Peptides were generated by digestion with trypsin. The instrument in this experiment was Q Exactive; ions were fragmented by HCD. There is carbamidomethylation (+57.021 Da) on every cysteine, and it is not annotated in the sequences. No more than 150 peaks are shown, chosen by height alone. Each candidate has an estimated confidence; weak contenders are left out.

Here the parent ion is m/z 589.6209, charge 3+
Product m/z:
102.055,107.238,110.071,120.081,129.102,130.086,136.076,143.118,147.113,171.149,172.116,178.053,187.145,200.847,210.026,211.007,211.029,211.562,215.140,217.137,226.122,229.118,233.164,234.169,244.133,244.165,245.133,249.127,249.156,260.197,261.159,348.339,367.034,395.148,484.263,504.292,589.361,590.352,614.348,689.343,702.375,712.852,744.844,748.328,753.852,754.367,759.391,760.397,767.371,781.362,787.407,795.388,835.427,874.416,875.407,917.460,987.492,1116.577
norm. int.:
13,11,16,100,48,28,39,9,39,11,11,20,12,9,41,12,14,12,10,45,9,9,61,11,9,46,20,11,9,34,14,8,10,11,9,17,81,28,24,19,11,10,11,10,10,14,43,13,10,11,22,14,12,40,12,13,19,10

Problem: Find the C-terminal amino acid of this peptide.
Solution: Lysine (K)

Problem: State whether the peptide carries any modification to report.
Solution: Yes. What should be reported: oxidation on M4.

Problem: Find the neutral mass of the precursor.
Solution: A neutral mass of 1765.841 Da follows from (m/z − 1.00728) × 3.

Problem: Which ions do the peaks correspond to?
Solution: {"102.06": "imm E", "120.08": "imm F", "129.10": "y1-H2O", "130.09": "y1-NH3", "147.11": "y1", "233.16": "a2", "234.17": "a2 13C", "260.20": "y2", "261.16": "b2", "689.34": "y12++", "702.38": "y6", "744.84": "y13-H2O++", "753.85": "y13++", "759.39": "y7", "760.40": "y7 13C", "874.42": "y8", "987.49": "y9"}

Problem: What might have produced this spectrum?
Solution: {"LFEM(ox)DKIDGPSEEIK": 0.99}

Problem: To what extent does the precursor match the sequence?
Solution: The calculated m/z equals 589.6221; accordingly, the error equals -2.0 ppm.

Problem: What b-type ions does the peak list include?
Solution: b2.